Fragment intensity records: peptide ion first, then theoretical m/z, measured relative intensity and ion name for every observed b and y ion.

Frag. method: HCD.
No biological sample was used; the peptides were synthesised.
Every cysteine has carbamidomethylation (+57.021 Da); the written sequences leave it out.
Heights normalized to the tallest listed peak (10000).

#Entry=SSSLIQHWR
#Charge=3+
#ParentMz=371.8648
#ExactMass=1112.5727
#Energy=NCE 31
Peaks
175.071 / 2207 (b2)
175.119 / 2754 (y1)
249.632 / 878 (y3²⁺)
262.103 / 56 (b3)
313.662 / 414 (y4²⁺)
361.198 / 4009 (y2)
370.204 / 2424 (y5²⁺)
375.187 / 69 (b4)
426.746 / 1119 (y6²⁺)
470.262 / 1252 (y7²⁺)
498.257 / 6768 (y3)
513.778 / 533 (y8²⁺)
626.316 / 10000 (y4)
739.400 / 6484 (y5)
852.484 / 757 (y6)

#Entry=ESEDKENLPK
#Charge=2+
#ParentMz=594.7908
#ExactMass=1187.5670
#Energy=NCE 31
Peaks
147.113 / 1254 (y1)
217.082 / 710 (b2)
244.166 / 10000 (y2)
346.124 / 64 (b3)
357.250 / 531 (y3)
364.719 / 437 (y6²⁺)
422.232 / 927 (y7²⁺)
461.151 / 148 (b4)
471.293 / 772 (y4)
473.212 / 63 (b8²⁺)
486.753 / 686 (y8²⁺)
530.269 / 2593 (y9²⁺)
589.246 / 224 (b5)
600.335 / 1384 (y5)
718.289 / 380 (b6)
728.430 / 1216 (y6)
832.332 / 785 (b7)
843.457 / 1589 (y7)
945.416 / 1624 (b8)
972.500 / 1030 (y8)
1042.469 / 149 (b9)
1059.532 / 331 (y9)

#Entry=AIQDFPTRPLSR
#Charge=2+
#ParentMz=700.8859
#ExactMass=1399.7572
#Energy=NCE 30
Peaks
185.128 / 413 (b2)
313.187 / 372 (b3)
413.748 / 557 (y7²⁺)
428.214 / 597 (b4)
472.288 / 928 (y4)
487.283 / 10000 (y8²⁺)
544.796 / 367 (y9²⁺)
575.282 / 158 (b5)
608.825 / 626 (y10²⁺)
826.489 / 285 (y7)
929.484 / 341 (b8)
1226.653 / 524 (b11)

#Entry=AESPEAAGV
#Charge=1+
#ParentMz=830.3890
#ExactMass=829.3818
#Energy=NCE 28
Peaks
118.086 / 18 (y1)
175.108 / 333 (y2)
201.087 / 602 (b2)
246.145 / 162 (y3)
288.119 / 881 (b3)
317.182 / 665 (y4)
385.172 / 2352 (b4)
446.225 / 192 (y5)
514.214 / 1907 (b5)
543.277 / 10000 (y6)
585.251 / 4587 (b6)
630.309 / 2935 (y7)
656.289 / 6548 (b7)
713.310 / 1544 (b8)
759.352 / 33 (y8)

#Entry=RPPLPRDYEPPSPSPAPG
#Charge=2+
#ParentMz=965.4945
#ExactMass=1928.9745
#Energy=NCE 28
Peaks
173.092 / 2157 (y2)
254.161 / 2435 (b2)
341.182 / 867 (y4)
464.298 / 388 (b4)
525.267 / 1266 (y6)
562.796 / 287 (b9²⁺)
703.365 / 635 (b12²⁺)
709.352 / 367 (y8)
717.452 / 284 (b6)
795.407 / 1053 (b14²⁺)
806.404 / 10000 (y9)
832.479 / 2686 (b7)
843.934 / 291 (b15²⁺)
879.452 / 2450 (b16²⁺)
887.444 / 823 (y17²⁺)
935.447 / 316 (y10)
995.542 / 542 (b8)
1098.510 / 1707 (y11)
1124.585 / 5039 (b9)
1466.691 / 363 (y14)
1676.828 / 1045 (y16)
1773.881 / 956 (y17)

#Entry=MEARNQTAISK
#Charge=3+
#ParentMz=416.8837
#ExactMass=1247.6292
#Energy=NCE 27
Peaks
147.113 / 858 (y1)
234.145 / 2169 (y2)
260.160 / 76 (y5²⁺)
261.090 / 825 (b2)
301.639 / 80 (b5²⁺)
347.229 / 648 (y3)
365.669 / 163 (b6²⁺)
418.266 / 690 (y4)
451.711 / 87 (b8²⁺)
459.262 / 356 (y8²⁺)
494.780 / 6665 (y9²⁺)
519.314 / 413 (y5)
559.302 / 10000 (y10²⁺)
602.271 / 184 (b5)
730.330 / 159 (b6)
831.378 / 84 (b7)
902.415 / 178 (b8)

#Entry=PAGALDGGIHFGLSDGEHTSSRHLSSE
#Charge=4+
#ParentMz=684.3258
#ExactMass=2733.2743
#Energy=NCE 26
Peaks
148.060 / 251 (y1)
169.097 / 4111 (b2)
226.119 / 1672 (b3)
297.156 / 1948 (b4)
408.204 / 931 (y7²⁺)
410.240 / 702 (b5)
445.230 / 1920 (b10²⁺)
525.267 / 1978 (b6)
547.275 / 537 (b12²⁺)
570.773 / 1191 (y10²⁺)
572.267 / 621 (y5)
577.941 / 817 (b18³⁺)
611.624 / 690 (b19³⁺)
639.310 / 1333 (b8)
661.637 / 1675 (y18³⁺)
663.805 / 3716 (y12²⁺)
704.846 / 1260 (b15²⁺)
718.338 / 784 (y20³⁺)
737.346 / 4832 (y21³⁺)
752.394 / 1339 (b9)
764.835 / 558 (y14²⁺)
775.688 / 1530 (y22³⁺)
813.383 / 2747 (y23³⁺)
815.401 / 815 (y7)
837.062 / 824 (y24³⁺)
849.888 / 1775 (y16²⁺)
856.069 / 10000 (y25³⁺)
879.748 / 5415 (y26³⁺)
902.433 / 1710 (y8)
923.422 / 2954 (y17²⁺)
991.951 / 1528 (y18²⁺)
1003.480 / 1356 (y9)
1105.515 / 696 (y21²⁺)
1163.028 / 629 (y22²⁺)

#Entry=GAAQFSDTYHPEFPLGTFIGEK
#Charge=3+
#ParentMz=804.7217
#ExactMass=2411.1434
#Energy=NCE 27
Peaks
129.066 / 1672 (b2)
147.113 / 1332 (y1)
200.103 / 4590 (b3)
328.162 / 874 (b4)
333.177 / 490 (y3)
475.230 / 771 (b5)
481.271 / 686 (y9²⁺)
736.383 / 1901 (y13²⁺)
864.483 / 850 (y8)
868.438 / 886 (y15²⁺)
925.952 / 1820 (y16²⁺)
961.535 / 1445 (y9)
969.468 / 6626 (y17²⁺)
1043.002 / 10000 (y18²⁺)
1107.031 / 1725 (y19²⁺)
1108.604 / 1079 (y10)
1142.550 / 737 (y20²⁺)
1334.699 / 2285 (y12)

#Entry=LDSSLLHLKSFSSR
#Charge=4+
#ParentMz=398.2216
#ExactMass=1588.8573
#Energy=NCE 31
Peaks
175.119 / 858 (y1)
229.118 / 1188 (b2)
248.629 / 200 (y4²⁺)
262.151 / 443 (y2)
321.179 / 366 (y8³⁺)
349.183 / 2637 (y3)
356.193 / 670 (y6²⁺)
358.873 / 600 (y9³⁺)
396.568 / 741 (y10³⁺)
412.735 / 981 (y7²⁺)
425.579 / 775 (y11³⁺)
454.589 / 1167 (y12³⁺)
481.264 / 10000 (y8²⁺)
492.932 / 219 (y13³⁺)
496.251 / 1982 (y4)
537.806 / 5737 (y9²⁺)
583.283 / 6353 (y5)
594.348 / 4685 (y10²⁺)
629.350 / 524 (b6)
637.864 / 9131 (y11²⁺)
681.380 / 1552 (y12²⁺)
711.378 / 5269 (y6)
824.462 / 4688 (y7)
961.521 / 1289 (y8)

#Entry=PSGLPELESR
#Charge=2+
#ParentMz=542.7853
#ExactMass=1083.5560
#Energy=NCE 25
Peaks
175.119 / 108 (y1)
185.092 / 1187 (b2)
242.114 / 1476 (b3)
262.151 / 510 (y2)
355.198 / 5117 (b4)
365.690 / 493 (y6²⁺)
391.194 / 219 (y3)
452.250 / 149 (b5)
494.259 / 85 (y9²⁺)
504.278 / 402 (y4)
581.293 / 169 (b6)
633.320 / 185 (y5)
694.377 / 140 (b7)
730.373 / 10000 (y6)
823.420 / 288 (b8)
843.457 / 264 (y7)
900.479 / 1490 (y8)
987.511 / 1564 (y9)

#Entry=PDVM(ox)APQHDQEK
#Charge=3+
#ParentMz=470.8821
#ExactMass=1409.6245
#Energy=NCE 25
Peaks
147.113 / 1642 (y1)
213.087 / 2196 (b2)
312.155 / 528 (b3)
328.654 / 887 (y5²⁺)
441.209 / 2220 (y7²⁺)
476.728 / 1276 (y8²⁺)
504.216 / 1129 (b9²⁺)
519.241 / 1858 (y4)
530.228 / 902 (b5)
550.245 / 2874 (y9²⁺)
568.245 / 708 (b10²⁺)
599.780 / 5083 (y10²⁺)
632.767 / 2057 (b11²⁺)
656.300 / 3232 (y5)
657.293 / 10000 (y11²⁺)
881.411 / 1060 (y7)

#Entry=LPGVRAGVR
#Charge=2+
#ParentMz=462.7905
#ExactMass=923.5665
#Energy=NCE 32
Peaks
175.119 / 7007 (y1)
211.144 / 1038 (b2)
268.166 / 430 (b3)
274.187 / 94 (y2)
279.677 / 188 (y5²⁺)
329.211 / 412 (y6²⁺)
331.209 / 501 (y3)
357.722 / 1044 (y7²⁺)
367.234 / 274 (b4)
375.735 / 285 (b8²⁺)
402.246 / 1818 (y4)
406.248 / 10000 (y8²⁺)
523.335 / 495 (b5)
558.347 / 352 (y5)
651.394 / 420 (b7)
714.437 / 740 (y7)
750.462 / 2744 (b8)
811.490 / 646 (y8)